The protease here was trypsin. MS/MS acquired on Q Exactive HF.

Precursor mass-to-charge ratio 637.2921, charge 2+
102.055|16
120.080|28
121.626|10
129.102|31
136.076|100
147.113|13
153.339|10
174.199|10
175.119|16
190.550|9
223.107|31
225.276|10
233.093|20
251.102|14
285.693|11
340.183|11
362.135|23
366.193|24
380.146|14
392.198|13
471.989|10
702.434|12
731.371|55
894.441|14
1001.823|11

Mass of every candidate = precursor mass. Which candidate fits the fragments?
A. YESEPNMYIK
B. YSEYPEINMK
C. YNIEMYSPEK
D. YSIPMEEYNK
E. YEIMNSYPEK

It's B: YSEYPEINMK. Matched b and y ions: 3 for A, 7 for B, 1 for C, 2 for D and 1 for E.

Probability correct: 99%
Peak assignments:
mz,ion
147.113,y1
392.198,y3
731.371,y6
366.193,y6^2
894.441,y7
251.102,b2
380.146,b3
129.102,y1-H2O
233.093,b2-H2O
362.135,b3-H2O
223.107,a2
102.055,imm(E)
136.076,imm(Y)